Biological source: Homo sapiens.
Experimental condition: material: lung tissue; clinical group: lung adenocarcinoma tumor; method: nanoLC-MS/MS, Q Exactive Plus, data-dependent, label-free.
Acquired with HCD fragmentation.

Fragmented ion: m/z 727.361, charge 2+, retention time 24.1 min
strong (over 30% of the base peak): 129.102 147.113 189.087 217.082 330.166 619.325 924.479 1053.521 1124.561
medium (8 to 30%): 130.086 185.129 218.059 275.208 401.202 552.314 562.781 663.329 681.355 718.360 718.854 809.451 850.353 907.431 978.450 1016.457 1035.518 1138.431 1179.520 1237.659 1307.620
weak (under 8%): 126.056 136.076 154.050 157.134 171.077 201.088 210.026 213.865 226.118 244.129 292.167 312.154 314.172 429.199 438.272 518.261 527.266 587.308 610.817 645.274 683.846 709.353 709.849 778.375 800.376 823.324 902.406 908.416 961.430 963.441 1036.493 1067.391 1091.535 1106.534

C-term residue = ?
Lysine (K)

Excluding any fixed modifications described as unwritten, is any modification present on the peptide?
No, there is none to report.

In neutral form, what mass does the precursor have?
The value is 1452.707 Da, the product of (m/z − 1.00728) and 2.

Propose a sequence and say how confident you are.
SELAEDKENYKK
Certainty: 99%

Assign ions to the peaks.
129.102 is y_1-H2O | 130.086 is y_1-NH3 | 136.076 is imm Y | 147.113 is y_1 | 157.134 is LA-CO internal | 185.129 is LA internal | 189.087 is a_2 | 201.088 is AE internal | 217.082 is b_2 | 244.129 is DK internal | 275.208 is y_2 | 292.167 is YK internal | 312.154 is b_3-H2O | 314.172 is ELA internal | 330.166 is b_3 | 401.202 is b_4 | 429.199 is LAED internal | 438.272 is y_3 | 518.261 is y_8-H2O^2 | 527.266 is y_8^2 | 552.314 is y_4 | 562.781 is y_9^2 | 610.817 is y_10-NH3^2 | 619.325 is y_10^2 | 645.274 is b_6 | 681.355 is y_5 | 683.846 is y_11^2 | 718.360 is precursor-H2O^2 | 718.854 is precursor-NH3^2 | 809.451 is y_6 | 902.406 is b_8 | 924.479 is y_7 | 1016.457 is b_9 | 1035.518 is y_8-H2O | 1036.493 is y_8-NH3 | 1053.521 is y_8 | 1106.534 is y_9-H2O | 1124.561 is y_9 | 1179.520 is b_10 | 1237.659 is y_10 | 1307.620 is b_11

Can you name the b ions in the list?
b2, b3, b4, b6, b8, b9, b10 and b11.

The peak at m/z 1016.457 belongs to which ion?
At m/z 1016.457: b_9, corresponding to the first 9 residues (SELAEDKEN), charge 1+.

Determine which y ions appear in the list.
y1, y2, y3, y4, y5, y6, y7, y8, y9, y10 and y11.